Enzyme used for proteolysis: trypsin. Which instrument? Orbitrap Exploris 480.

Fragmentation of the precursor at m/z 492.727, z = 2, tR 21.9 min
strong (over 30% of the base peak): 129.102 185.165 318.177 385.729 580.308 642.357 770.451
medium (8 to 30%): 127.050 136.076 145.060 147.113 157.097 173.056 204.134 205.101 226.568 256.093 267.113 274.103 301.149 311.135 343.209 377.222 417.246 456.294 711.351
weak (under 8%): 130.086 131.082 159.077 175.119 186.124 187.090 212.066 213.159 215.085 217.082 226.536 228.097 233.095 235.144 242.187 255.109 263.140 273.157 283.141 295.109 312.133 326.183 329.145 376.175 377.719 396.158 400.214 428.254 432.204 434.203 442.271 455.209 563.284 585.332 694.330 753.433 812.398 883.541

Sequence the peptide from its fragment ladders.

The precursor appears at m/z 492.727 with charge 2+; its neutral mass is 983.439 Da.

We read the y series from the C-terminus, starting from water plus a proton (19.018):
y1 147.113: +128.095 = K
y2 204.134: +57.021 = G
y3 318.177: +114.043 = N
y4 417.246: +99.069 = V
y5 580.308: +163.062 = Y
y6 711.351: +131.043 = M
y7 812.398: +101.047 = T
From the last y ion up to MH+: 172.05 = tentatively D + G, order unknown

b ions, from the N-terminus, starting at a proton (1.007):
b2 173.056: +172.049 = tentatively D + G, order unknown
b3 274.103: +101.047 = T

Reading, N- to C-terminus: (172.049 Da)TMYVNGK (unresolved stretches are given as masses).

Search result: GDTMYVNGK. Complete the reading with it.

Gap 172.049 -> GD (172.048)
Whole peptide: calculated 983.438 Da, measured 983.439.

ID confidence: confident, 99%
Peak identities: y(1) (147.113), y(2) (204.134), y(3) (318.177), y(4) (417.246), y(5) (580.308), y(6) (711.351), y(7) (812.398), b(2) (173.056), b(3) (274.103), y(1)-H2O (129.102), y(1)-NH3 (130.086), y(2)-H2O (186.124), y(3)-NH3 (301.149), y(5)-NH3 (563.284), y(6)-NH3 (694.330), y(8)-H2O²⁺ (455.209), b(3)-H2O (256.093), a(2) (145.060), internal TMY (396.158), internal YVNG (434.203), Imm-Y (136.076)